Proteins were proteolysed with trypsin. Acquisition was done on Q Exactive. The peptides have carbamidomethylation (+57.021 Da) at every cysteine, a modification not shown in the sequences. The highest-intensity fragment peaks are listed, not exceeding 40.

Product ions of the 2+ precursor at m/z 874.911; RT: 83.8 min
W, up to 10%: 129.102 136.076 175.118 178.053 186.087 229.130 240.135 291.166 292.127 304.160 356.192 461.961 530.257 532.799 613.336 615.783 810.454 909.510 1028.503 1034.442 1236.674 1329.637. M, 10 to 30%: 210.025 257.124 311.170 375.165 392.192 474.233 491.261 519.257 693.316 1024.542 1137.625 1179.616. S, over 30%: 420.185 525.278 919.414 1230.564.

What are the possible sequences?
AGGAYVPVDPEYPEER [99%]

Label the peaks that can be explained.
136.076 (imm. Y); 175.118 (y1); 186.087 (b3); 229.130 (a4); 257.124 (b4); 292.127 (int GAY); 304.160 (y2); 392.192 (a5); 420.185 (b5); 491.261 (a6); 519.257 (b6); 530.257 (y4); 615.783 (y10^2); 693.316 (y5); 919.414 (y7); 1034.442 (y8); 1230.564 (y10); 1329.637 (y11)
Likely co-fragmented peptide: LSNAQVIDVTAIPHSGK, 2+, precursor 875.48. Ions: 291.166 (y3); 525.278 (y5); 909.510 (y9); 1024.542 (y10); 1137.625 (y11)